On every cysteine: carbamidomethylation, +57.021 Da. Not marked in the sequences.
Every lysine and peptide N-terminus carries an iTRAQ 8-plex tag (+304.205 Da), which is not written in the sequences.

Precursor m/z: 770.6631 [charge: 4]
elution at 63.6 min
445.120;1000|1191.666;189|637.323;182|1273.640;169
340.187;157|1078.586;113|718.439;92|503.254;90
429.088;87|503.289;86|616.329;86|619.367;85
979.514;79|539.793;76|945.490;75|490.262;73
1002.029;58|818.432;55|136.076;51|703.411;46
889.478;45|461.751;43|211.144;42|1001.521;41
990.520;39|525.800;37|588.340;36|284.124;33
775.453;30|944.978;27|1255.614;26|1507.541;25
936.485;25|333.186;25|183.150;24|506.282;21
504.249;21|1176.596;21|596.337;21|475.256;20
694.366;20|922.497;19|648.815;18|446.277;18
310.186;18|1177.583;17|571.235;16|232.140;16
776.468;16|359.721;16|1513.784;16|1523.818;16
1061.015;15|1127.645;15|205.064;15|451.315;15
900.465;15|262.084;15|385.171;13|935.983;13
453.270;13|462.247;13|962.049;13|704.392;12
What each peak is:
* 232.140 = y2 +GR
* 333.186 = y3 +T
* 446.277 = y4 +L
* 503.289 = y5 +G
* 703.411 = y7 +SL
* 818.432 = y8 +D
* 889.478 = y9 +A
* 990.520 = y10 +T
* 1176.596 = y12 +GE
* 1273.640 = y13 +P
* 637.323 = y13^2
* 944.978 = y18^2
* 1001.521 = y19^2 +I
* 506.282 = b2 +SN
* 619.367 = b3 +L
* 718.439 = b4 +V
* 775.453 = b5 +G
* 922.497 = b6 +M[Oxidation]
* 979.514 = b7 +G
* 1078.586 = b8 +V
* 1191.666 = b9 +I
* 1255.614 = y13-H2O
* 935.983 = y18-H2O^2
* 936.485 = y18-NH3^2
* 1513.784 = b12-NH3
* 262.084 = int. GM[Oxidation]G
* 284.124 = int. PGE
* 340.187 = int. PLE
* 385.171 = int. PGET
* 453.270 = int. IPLE
* 503.254 = int. PLEY
* 571.235 = int. PGETAD
* 616.329 = int. PLEYL
* 136.076 = Y immonium
* 504.249 = int. PLEY 13C
* 776.468 = b5 13C
* 1002.029 = y19^2 13C
* 1177.583 = y12 13C
Match: SNLVGM[Oxidation]GVIPLEYLPGETADSLGLTGR
Assignment confidence: confident
Mass error: +0.6 ppm | Share of listed intensity explained: 54% | Bonds covered: 18 of 26 | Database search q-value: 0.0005 | Source protein: Cytoplasmic aconitate hydratase (Aco1, Q63270) | Location: 806-832

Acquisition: Taxonomy: Rattus rattus. Experimental condition: material: INS-1E insulinoma cells; strain: INS-1E. Digestion enzyme: trypsin. The measurements used LTQ Orbitrap Velos as the mass spectrometer and HCD for fragmentation.